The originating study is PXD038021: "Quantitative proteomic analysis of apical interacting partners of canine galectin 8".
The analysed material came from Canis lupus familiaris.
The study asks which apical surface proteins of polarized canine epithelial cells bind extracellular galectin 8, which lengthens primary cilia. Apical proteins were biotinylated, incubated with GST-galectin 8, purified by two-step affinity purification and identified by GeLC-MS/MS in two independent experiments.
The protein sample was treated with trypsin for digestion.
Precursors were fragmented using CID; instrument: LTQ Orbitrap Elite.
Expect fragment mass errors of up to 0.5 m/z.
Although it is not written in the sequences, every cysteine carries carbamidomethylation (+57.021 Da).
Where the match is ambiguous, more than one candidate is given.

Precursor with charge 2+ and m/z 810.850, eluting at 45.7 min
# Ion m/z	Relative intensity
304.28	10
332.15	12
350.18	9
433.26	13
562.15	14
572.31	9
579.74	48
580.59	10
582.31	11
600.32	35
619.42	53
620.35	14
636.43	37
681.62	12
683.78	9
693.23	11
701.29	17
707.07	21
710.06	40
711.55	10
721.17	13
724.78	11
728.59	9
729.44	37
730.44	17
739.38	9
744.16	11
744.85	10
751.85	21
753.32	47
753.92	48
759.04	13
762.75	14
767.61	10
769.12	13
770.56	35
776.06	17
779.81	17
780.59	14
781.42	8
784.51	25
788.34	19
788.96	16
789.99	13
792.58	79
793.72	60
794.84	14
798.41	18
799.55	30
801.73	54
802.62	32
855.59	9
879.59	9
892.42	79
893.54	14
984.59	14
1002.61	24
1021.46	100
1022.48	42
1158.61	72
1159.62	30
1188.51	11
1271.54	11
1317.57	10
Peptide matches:
* N(deam)SFLHESWGEEER - 98%
Modified residues: deamidation on N1
Molecular formula: C70H97N19O26
Theoretical neutral mass: 1619.6852 Da
Fragment matches: 304.28 (y2); 433.26 (y3); 562.15 (y4); 619.42 (y5); 892.42 (y7); 1021.46 (y8); 1158.61 (y9); 579.74 (y9^2+); 1271.54 (y10); 636.43 (y10^2+); 710.06 (y11^2+); 753.32 (y12^2+); 350.18 (b3); 600.32 (b5); 729.44 (b6); 1002.61 (b8); 1188.51 (b10); 1317.57 (b11); 332.15 (b3-18); 582.31 (b5-18); 711.55 (b6-18); 798.41 (b7-18); 984.59 (b8-18); 572.31 (a5); 801.73 (prec-18^2+); 620.35 (y5 iso1); 730.44 (b6 iso1); 893.54 (y7 iso1); 1022.48 (y8 iso1); 1159.62 (y9 iso1)